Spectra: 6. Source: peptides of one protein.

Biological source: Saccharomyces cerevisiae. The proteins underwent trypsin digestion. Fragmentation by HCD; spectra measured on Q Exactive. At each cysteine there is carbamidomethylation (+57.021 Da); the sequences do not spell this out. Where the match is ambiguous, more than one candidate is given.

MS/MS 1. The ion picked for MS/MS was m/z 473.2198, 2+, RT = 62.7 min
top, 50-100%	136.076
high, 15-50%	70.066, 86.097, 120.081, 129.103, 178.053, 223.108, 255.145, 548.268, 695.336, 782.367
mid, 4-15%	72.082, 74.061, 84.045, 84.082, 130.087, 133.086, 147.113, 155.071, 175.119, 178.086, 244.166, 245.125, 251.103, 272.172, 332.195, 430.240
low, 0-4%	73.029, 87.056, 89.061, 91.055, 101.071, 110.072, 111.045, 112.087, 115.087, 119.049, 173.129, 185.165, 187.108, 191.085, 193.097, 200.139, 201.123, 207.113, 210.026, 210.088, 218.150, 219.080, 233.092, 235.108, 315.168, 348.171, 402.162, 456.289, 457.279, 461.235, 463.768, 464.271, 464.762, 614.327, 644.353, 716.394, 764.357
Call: YSFSENAK, 0.99
Assigned peaks: 84.045 [imm. E-18] | 84.082 [imm. K-17] | 87.056 [imm. N] | 120.081 [imm. F] | 129.103 [y1-18] | 130.087 [y1-17] | 136.076 [imm. Y] | 147.113 [y1] | 200.139 [y2-18] | 201.123 [y2-17] | 207.113 [internal-SF-28] | 218.150 [y2] | 223.108 [a2] | 233.092 [b2-18] | 235.108 [internal-SF] | 251.103 [b2] | 315.168 [y3-17] | 332.195 [y3] | 348.171 [y6^2] | 402.162 [internal-SENA] | 461.235 [y4] | 548.268 [y5] | 695.336 [y6] | 764.357 [y7-18] | 782.367 [y7]

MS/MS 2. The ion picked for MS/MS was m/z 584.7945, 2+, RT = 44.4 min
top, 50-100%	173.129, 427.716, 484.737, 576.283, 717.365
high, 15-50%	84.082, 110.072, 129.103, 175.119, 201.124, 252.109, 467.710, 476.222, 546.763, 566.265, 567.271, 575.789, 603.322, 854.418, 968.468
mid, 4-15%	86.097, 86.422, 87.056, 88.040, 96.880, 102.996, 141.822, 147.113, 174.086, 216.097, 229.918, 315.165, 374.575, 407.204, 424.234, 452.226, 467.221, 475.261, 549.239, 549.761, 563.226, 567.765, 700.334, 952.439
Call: SINHNQNSVR, 0.99
Assigned peaks: 86.097 [imm. L/I] | 87.056 [imm. N] | 110.072 [imm. H] | 173.129 [a2] | 175.119 [y1] | 201.124 [b2] | 252.109 [internal-NH] | 315.165 [b3] | 424.234 [a4] | 427.716 [y7^2] | 452.226 [b4] | 475.261 [y4] | 476.222 [y8-17^2] | 484.737 [y8^2] | 549.239 [b5-17] | 566.265 [b5] | 575.789 [precursor-18^2] | 576.283 [precursor-17^2] | 603.322 [y5] | 700.334 [y6-17] | 717.365 [y6] | 854.418 [y7] | 968.468 [y8]

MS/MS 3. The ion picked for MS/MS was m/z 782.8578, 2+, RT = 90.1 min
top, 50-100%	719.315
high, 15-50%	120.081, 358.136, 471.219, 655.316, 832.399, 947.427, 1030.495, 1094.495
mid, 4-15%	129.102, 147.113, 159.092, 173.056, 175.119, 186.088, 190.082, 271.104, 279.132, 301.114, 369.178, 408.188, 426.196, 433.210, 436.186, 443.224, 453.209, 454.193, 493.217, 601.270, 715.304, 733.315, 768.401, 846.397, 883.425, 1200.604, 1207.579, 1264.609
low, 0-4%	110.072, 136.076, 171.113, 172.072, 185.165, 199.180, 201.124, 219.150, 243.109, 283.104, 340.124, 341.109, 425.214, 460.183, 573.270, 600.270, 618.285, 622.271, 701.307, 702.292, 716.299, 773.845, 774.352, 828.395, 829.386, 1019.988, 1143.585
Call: DGQGLFDIPEGM[Oxidation]NR, 0.99
Assigned peaks: 120.081 [imm. F] | 171.113 [internal-GL] | 173.056 [b2] | 175.119 [y1] | 186.088 [internal-GQ] | 243.109 [internal-GQG] | 283.104 [b3-18] | 301.114 [b3] | 340.124 [b4-18] | 341.109 [b4-17] | 358.136 [b4] | 408.188 [y7-17^2] | 433.210 [internal-GLFD] | 443.224 [a5] | 453.209 [b5-18] | 454.193 [b5-17] | 471.219 [b5] | 493.217 [y4] | 618.285 [b6] | 655.316 [y6-64] | 701.307 [y6-18] | 702.292 [y6-17] | 715.304 [b7-18] | 719.315 [y6] | 733.315 [b7] | 768.401 [y7-64] | 773.845 [precursor-18^2] | 774.352 [precursor-18^2 iso1] | 828.395 [b8-18] | 832.399 [y7] | 846.397 [b8] | 883.425 [y8-64] | 947.427 [y8] | 1030.495 [y9-64] | 1094.495 [y9] | 1143.585 [y10-64] | 1200.604 [y11-64] | 1207.579 [y10] | 1264.609 [y11]

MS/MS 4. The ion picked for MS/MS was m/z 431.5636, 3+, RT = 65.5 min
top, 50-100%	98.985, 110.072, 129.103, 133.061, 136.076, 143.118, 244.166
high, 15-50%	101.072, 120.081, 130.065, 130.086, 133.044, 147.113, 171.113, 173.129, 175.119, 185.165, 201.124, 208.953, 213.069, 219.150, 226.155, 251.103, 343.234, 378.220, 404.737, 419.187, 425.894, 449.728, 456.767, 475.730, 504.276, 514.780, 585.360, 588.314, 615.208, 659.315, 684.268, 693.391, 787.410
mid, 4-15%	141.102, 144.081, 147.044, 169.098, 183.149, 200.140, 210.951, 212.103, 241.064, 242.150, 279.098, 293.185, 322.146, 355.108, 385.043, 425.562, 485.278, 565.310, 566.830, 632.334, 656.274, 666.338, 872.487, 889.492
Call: CPNLSQHIVPK, 0.99
Assigned peaks: 101.072 [imm. Q] | 110.072 [imm. H] | 129.103 [y1-18] | 130.086 [y1-17] | 133.044 [a1] | 147.113 [y1] | 226.155 [y2-18] | 244.166 [y2] | 343.234 [y3] | 355.108 [b3-17] | 378.220 [y10^3] | 404.737 [y7^2] | 419.187 [b7^2] | 425.562 [precursor-18^3] | 425.894 [precursor-18^3 iso1] | 475.730 [b8^2] | 566.830 [y10^2]

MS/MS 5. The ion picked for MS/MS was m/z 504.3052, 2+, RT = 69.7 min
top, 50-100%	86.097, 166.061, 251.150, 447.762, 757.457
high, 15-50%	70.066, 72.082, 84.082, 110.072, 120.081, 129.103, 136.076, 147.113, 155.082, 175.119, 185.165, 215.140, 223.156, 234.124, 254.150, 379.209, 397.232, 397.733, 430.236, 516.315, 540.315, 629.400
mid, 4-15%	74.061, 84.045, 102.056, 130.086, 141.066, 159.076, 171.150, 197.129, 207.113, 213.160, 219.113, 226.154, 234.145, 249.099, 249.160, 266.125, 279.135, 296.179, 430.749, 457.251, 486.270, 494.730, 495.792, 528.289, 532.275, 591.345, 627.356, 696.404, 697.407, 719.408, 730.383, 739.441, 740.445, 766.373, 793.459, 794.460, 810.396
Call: IHQILLDR, 0.99
Assigned peaks: 84.045 [imm. Q-17] | 86.097 [imm. L/I] | 110.072 [imm. H] | 175.119 [y1] | 223.156 [a2] | 251.150 [b2] | 266.125 [internal-HQ] | 379.209 [b3] | 447.762 [y7^2] | 495.792 [precursor-17^2] | 516.315 [y4] | 629.400 [y5] | 739.441 [y6-18] | 757.457 [y6]

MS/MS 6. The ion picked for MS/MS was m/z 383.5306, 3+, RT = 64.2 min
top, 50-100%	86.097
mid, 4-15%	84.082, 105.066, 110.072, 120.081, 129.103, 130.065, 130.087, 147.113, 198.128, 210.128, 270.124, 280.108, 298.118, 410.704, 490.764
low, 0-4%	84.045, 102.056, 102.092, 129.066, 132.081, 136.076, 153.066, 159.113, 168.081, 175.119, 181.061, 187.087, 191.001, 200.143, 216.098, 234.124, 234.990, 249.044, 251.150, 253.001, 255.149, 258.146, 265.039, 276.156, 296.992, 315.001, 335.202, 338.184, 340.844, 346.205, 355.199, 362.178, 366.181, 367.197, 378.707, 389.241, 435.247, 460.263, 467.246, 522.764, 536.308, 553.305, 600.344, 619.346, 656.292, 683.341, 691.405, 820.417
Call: SQIHM[Oxidation]FIEK, 0.99
Assigned peaks: 84.045 [imm. E-18] | 84.082 [imm. K-17] | 86.097 [imm. L/I] | 102.056 [imm. E] | 110.072 [imm. H] | 120.081 [imm. F] | 129.103 [y1-18] | 130.087 [y1-17] | 147.113 [y1] | 216.098 [b2] | 251.150 [internal-IH] | 258.146 [y2-18] | 276.156 [y2] | 378.707 [y6-64^2] | 389.241 [y3] | 410.704 [y6^2] | 435.247 [y7-64^2] | 467.246 [y7^2] | 522.764 [y8-17^2] | 536.308 [y4] | 619.346 [y5-64] | 683.341 [y5]

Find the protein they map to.
Antiviral helicase SKI2 (SKI2, P35207).

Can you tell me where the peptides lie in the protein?
SINHNQNSVR (140-149), DGQGLFDIPEGMNR (189-202), SQIHMFIEK (658-666), YSFSENAK (828-835), IHQILLDR (1032-1039), CPNLSQHIVPK (1054-1064).

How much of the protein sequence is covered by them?
A total of 60 of 1287 residues (5%).